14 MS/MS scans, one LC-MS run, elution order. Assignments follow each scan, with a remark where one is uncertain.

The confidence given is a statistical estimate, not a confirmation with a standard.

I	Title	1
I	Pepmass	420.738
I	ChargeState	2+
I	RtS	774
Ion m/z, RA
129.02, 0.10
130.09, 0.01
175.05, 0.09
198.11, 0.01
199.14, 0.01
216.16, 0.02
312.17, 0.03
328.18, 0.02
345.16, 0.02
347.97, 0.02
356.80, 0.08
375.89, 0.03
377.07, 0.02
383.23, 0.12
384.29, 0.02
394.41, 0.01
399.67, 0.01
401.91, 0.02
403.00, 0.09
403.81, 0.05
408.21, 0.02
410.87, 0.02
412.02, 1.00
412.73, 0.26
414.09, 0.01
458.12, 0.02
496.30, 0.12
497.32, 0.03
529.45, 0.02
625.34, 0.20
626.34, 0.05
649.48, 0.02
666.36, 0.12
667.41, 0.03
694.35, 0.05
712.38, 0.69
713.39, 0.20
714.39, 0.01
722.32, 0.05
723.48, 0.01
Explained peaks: no assignments
Call: none found

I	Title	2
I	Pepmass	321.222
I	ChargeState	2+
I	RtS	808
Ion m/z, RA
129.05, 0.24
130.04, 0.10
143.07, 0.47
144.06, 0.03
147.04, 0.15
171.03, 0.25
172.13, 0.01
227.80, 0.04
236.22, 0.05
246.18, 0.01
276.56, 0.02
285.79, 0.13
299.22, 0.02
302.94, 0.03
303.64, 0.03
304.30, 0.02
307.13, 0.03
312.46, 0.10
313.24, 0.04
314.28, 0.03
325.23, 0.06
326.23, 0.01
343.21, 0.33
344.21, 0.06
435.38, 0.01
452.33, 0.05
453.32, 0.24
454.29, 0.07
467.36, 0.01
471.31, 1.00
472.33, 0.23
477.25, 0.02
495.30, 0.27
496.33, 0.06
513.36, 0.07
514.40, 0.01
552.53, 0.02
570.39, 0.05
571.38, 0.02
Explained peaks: no assignments
Call: unassigned

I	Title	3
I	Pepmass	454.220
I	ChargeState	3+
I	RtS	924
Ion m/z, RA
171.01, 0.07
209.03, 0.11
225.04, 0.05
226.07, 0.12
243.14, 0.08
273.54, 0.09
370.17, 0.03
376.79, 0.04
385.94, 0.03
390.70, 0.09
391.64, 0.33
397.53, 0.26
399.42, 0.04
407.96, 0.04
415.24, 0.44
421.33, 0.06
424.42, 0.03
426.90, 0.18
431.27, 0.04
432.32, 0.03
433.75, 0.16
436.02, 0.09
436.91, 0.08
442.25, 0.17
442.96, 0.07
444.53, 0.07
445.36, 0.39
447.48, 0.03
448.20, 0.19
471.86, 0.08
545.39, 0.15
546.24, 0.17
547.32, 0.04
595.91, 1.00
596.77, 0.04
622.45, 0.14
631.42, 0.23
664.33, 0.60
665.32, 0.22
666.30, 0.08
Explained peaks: 546.24 -> y5, 471.86 -> y9^2, 545.39 -> y10^2, 595.91 -> y11^2, 631.42 -> y12^2, 171.01 -> b2, 431.27 -> y4-H2O, 622.45 -> y12-H2O^2
Call: VATM(ox)KGPNPGC(cam)GR
Posterior probability: 0.95
Taxon: Mycobacterium tuberculosis

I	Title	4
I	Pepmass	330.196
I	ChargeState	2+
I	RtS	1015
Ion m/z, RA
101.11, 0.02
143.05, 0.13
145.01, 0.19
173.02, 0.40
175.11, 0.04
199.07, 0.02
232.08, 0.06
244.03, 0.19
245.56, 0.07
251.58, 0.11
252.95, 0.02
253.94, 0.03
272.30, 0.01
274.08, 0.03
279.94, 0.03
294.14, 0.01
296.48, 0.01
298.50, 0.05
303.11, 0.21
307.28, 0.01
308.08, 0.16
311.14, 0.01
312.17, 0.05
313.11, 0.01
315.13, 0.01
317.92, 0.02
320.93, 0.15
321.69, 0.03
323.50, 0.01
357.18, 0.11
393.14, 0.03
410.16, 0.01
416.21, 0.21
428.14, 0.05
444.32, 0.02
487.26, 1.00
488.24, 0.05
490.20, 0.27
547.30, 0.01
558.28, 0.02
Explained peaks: 175.11 -> y1, 232.08 -> y2, 303.11 -> y3, 416.21 -> y4, 487.26 -> y5, 173.02 -> b2, 244.03 -> b3, 357.18 -> b4, 428.14 -> b5, 145.01 -> a2, 320.93 -> p-H2O^2, 488.24 -> y5 13C
Call: TAALAGR
Posterior probability: 0.95

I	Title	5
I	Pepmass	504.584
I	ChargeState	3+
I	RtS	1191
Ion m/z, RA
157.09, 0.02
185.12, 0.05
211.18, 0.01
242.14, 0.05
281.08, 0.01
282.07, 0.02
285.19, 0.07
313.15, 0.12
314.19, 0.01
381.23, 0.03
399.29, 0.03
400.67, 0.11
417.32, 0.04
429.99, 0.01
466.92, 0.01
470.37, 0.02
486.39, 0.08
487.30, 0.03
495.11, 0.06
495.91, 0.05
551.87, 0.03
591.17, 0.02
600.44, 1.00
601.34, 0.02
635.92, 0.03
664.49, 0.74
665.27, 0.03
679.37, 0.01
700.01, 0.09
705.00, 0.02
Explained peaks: 417.32 -> y7^2, 551.87 -> y10^2, 600.44 -> y11^2, 400.67 -> y11^3, 635.92 -> y12^2, 664.49 -> y13^2, 700.01 -> y14^2, 185.12 -> b2, 242.14 -> b3, 313.15 -> b4, 679.37 -> b8, 285.19 -> a4
Call: LAGAPPGDDRVGAC(cam)R
Posterior probability: 0.98
Taxon: Mycobacterium tuberculosis

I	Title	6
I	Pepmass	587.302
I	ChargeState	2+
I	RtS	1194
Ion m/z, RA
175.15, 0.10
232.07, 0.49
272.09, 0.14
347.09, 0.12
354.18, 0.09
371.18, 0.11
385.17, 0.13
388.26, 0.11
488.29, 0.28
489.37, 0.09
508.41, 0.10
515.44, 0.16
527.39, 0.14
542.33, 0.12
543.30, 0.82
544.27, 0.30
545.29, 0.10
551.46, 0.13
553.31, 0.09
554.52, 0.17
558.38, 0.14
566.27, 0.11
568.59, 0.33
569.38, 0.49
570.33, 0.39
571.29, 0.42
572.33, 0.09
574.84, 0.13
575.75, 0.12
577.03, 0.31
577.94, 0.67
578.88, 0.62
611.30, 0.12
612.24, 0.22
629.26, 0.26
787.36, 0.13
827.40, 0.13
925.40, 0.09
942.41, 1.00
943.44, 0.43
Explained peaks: 175.15 -> y1, 232.07 -> y2, 347.09 -> y3, 827.40 -> b7, 942.41 -> b8, 566.27 -> b5-H2O, 925.40 -> b8-NH3, 577.94 -> p-H2O^2, 943.44 -> b8 13C
Call: RLNLSNEDGR
Posterior probability: 0.50

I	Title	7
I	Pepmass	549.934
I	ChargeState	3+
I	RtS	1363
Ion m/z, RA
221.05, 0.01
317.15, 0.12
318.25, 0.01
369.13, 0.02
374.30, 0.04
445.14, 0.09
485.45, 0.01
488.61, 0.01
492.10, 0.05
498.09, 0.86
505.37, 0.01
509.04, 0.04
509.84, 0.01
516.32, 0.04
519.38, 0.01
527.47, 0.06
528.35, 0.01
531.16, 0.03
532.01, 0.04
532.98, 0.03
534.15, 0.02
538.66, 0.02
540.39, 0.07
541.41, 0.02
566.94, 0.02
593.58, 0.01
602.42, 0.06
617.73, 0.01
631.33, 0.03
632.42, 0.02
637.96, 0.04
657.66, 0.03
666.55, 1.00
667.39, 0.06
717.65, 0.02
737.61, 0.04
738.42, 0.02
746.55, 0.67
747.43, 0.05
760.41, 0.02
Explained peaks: 374.30 -> y3, 516.32 -> y5, 631.33 -> y6, 666.55 -> y12^2, 746.55 -> y13^2, 498.09 -> y13^3, 317.15 -> b3, 602.42 -> b11^2, 637.96 -> b12^2
Call: GVC(cam)PFAQKEDAAAQR
Posterior probability: 0.99
Taxon: Mycobacterium tuberculosis

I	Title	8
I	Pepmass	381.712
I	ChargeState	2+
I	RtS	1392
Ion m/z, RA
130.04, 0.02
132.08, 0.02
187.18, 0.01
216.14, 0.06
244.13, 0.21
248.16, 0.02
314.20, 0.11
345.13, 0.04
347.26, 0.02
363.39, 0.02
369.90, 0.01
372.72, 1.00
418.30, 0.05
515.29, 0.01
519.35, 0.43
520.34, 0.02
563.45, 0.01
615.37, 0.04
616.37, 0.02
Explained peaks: 248.16 -> y2, 347.26 -> y3, 418.30 -> y4, 519.35 -> y5, 244.13 -> b2, 345.13 -> b3, 515.29 -> b5, 216.14 -> a2, 372.72 -> p-H2O^2, 520.34 -> y5 13C
Call: GWTAVTK
Posterior probability: 0.99
Taxon: Mycobacterium tuberculosis

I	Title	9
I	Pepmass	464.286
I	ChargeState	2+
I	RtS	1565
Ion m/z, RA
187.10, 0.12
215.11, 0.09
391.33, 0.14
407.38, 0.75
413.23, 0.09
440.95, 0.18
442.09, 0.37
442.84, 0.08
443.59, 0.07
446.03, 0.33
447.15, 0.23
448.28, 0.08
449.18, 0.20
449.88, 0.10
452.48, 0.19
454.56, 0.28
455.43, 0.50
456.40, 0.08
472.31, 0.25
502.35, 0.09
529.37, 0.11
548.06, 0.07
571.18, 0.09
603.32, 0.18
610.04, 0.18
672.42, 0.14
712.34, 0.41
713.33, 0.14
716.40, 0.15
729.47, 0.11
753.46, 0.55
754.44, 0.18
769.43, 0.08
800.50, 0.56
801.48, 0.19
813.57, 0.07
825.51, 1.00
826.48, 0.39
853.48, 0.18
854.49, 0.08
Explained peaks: no assignments
Call: not identified

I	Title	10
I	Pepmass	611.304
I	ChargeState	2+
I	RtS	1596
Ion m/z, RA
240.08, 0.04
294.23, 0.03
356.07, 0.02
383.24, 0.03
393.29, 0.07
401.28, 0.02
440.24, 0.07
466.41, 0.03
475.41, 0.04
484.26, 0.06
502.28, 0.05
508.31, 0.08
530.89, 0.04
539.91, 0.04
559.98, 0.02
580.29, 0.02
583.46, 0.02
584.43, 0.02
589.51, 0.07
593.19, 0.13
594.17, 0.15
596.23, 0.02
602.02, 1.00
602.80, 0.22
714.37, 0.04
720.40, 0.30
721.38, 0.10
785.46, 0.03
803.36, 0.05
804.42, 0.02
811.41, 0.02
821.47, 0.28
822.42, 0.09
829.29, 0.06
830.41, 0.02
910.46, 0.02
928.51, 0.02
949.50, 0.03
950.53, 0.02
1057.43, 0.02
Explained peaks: 294.23 -> y2, 393.29 -> y3, 508.31 -> y4, 720.40 -> y6, 821.47 -> y7, 949.50 -> y8, 475.41 -> y8^2, 539.91 -> y9^2, 401.28 -> b3, 502.28 -> b4, 714.37 -> b6, 829.29 -> b7, 928.51 -> b8, 803.36 -> y7-H2O, 466.41 -> y8-H2O^2, 530.89 -> y9-H2O^2, 383.24 -> b3-H2O, 484.26 -> b4-H2O, 811.41 -> b7-H2O, 910.46 -> b8-H2O, 602.02 -> p-H2O^2, 721.38 -> y6 13C, 822.42 -> y7 13C, 830.41 -> b7 13C, 950.53 -> y8 13C
Call: (ac)-TEKTPDDVFK
Posterior probability: 0.99
Taxon: Mycobacterium tuberculosis

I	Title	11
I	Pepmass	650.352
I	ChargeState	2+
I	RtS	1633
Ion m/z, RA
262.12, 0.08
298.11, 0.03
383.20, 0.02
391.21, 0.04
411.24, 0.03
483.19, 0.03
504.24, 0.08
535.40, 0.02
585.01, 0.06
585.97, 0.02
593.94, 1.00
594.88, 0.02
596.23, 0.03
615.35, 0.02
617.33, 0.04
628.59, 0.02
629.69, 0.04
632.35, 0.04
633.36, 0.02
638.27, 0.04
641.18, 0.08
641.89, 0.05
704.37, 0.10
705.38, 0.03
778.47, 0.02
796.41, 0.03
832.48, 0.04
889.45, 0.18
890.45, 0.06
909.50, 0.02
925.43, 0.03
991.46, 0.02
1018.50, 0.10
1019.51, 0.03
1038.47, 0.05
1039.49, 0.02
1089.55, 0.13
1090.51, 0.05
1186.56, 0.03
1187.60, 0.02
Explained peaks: 262.12 -> y2, 391.21 -> y3, 504.24 -> y4, 617.33 -> y5, 704.37 -> y6, 832.48 -> y7, 889.45 -> y8, 1018.50 -> y9, 1089.55 -> y10, 1186.56 -> y11, 593.94 -> y11^2, 411.24 -> b4, 596.23 -> b6, 796.41 -> b8, 909.50 -> b9, 1038.47 -> b10, 778.47 -> b8-H2O, 383.20 -> a4, 641.18 -> p-H2O^2, 705.38 -> y6 13C, 890.45 -> y8 13C, 1019.51 -> y9 13C, 1039.49 -> b10 13C, 1090.51 -> y10 13C, 1187.60 -> y11 13C
Call: IPAEGQSILESR
Posterior probability: 0.99
Taxon: Mycobacterium tuberculosis

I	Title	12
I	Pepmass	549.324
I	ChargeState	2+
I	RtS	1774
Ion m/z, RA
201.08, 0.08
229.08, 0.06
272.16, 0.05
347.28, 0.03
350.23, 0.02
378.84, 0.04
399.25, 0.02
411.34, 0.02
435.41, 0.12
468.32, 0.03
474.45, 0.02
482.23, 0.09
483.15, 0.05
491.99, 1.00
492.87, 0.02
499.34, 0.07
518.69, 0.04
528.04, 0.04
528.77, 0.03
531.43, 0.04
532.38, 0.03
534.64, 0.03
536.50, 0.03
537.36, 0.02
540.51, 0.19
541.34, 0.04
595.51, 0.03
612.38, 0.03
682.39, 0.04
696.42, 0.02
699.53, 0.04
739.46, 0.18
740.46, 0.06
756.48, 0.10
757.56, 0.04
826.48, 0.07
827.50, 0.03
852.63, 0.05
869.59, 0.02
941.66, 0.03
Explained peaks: 272.16 -> y2, 499.34 -> y4, 612.38 -> y5, 699.53 -> y6, 350.23 -> y6^2, 756.48 -> y7, 378.84 -> y7^2, 869.59 -> y8, 435.41 -> y8^2, 491.99 -> y9^2, 229.08 -> b2, 399.25 -> b4, 826.48 -> b8, 411.34 -> y3-NH3, 482.23 -> y4-NH3, 682.39 -> y6-NH3, 739.46 -> y7-NH3, 468.32 -> b5-H2O, 201.08 -> a2, 540.51 -> p-H2O^2, 740.46 -> y7-NH3 13C, 757.56 -> y7 13C, 827.50 -> b8 13C
Call: DLLGSIARPR
Posterior probability: 0.99
Taxon: Mycobacterium tuberculosis

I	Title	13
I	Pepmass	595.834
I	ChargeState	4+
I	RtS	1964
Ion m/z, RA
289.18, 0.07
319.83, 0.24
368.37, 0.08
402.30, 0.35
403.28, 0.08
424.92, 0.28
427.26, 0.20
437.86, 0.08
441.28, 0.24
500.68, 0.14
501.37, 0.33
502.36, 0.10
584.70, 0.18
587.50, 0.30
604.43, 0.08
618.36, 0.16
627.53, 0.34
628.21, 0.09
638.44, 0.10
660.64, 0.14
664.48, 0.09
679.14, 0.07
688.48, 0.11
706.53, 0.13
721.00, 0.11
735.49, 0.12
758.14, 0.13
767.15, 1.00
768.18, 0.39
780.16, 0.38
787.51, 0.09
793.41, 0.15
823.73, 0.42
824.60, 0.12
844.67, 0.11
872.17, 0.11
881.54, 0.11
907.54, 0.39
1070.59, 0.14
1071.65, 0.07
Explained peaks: 289.18 -> y3, 402.30 -> y4, 501.37 -> y5, 638.44 -> y6, 319.83 -> y6^2, 735.49 -> y7, 368.37 -> y7^2, 424.92 -> y8^2, 587.50 -> y11^2, 437.86 -> y12^3, 1070.59 -> b10, 604.43 -> b11^2, 767.15 -> b14^2, 823.73 -> b15^2, 872.17 -> b16^2, 627.53 -> b17^3, 660.64 -> b18^3, 758.14 -> b14-H2O^2, 403.28 -> y4 13C, 502.36 -> y5 13C, 1071.65 -> b10 13C
Call: LRTELASLADHPIDLPHVIGGR
Posterior probability: 0.90
Taxon: Mycobacterium tuberculosis

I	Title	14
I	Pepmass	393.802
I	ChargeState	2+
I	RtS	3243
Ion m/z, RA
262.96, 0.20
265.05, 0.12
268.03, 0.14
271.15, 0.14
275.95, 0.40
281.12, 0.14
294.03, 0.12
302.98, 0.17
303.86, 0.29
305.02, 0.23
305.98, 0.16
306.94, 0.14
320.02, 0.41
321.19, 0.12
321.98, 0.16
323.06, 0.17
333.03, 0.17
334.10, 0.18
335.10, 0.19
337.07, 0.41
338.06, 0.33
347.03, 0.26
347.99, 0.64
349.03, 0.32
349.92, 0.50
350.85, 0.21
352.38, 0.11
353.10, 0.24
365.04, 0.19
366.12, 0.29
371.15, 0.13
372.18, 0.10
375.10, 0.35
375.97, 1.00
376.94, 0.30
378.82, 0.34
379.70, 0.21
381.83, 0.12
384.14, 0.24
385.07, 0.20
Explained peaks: no assignments
Call: not identified

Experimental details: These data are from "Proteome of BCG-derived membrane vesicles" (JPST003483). The sample comes from Mycobacterium tuberculosis variant bovis BCG. The sample: strain: BCG; material: membrane vesicles; extract: SDS-PAGE in-gel tryptic digest. Protease for the digest: trypsin. These spectra were measured on LTQ Orbitrap Velos Pro. MS2 resolution: low (0.5 m/z tolerance).